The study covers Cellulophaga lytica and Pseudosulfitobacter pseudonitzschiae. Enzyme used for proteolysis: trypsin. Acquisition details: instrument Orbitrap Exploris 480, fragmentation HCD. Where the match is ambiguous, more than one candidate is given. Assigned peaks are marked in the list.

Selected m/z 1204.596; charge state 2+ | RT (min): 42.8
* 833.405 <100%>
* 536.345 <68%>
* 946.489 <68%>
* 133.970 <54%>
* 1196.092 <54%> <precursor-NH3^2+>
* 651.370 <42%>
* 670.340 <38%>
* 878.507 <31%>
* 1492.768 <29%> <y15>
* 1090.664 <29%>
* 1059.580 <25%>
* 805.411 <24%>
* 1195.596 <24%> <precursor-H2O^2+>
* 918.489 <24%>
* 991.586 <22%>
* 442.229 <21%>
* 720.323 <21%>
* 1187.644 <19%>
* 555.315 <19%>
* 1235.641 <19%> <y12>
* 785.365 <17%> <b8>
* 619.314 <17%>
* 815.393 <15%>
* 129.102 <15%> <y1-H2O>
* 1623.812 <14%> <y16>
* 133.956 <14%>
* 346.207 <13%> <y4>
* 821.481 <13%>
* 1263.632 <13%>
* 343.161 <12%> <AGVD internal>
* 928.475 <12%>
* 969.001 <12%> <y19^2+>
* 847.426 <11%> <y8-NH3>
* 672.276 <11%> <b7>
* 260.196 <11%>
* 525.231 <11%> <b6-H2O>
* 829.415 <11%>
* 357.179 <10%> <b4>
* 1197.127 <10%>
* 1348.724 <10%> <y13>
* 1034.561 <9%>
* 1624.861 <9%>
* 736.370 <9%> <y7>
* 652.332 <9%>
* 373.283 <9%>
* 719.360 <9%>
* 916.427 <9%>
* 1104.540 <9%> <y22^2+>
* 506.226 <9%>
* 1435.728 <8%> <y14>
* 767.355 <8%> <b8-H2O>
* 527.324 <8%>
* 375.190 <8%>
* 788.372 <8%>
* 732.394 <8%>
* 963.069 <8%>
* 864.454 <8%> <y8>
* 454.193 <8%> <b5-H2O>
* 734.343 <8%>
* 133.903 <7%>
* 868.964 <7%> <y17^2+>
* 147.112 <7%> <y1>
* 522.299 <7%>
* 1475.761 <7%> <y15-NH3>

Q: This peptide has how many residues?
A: 24 residues in total.

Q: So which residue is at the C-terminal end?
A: Lysine [K].

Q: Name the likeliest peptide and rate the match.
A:
1. EAGVDAELMGSLGNSIKNFEGAAK (confidence 0.99)

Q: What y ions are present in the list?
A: y1, y4, y7, y8, y12, y13, y14, y15, y16, y17, y19 and y22.

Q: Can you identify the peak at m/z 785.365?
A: The annotation at m/z 785.365 is b8, which stands for the first 8 residues (EAGVDAEL), charge 1+.

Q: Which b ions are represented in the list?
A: b4, b7 and b8.

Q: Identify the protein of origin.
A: Gliding motility-associated protein GldL (Celly_0758, F0RCB3, Cellulophaga lytica), residues 109 to 132.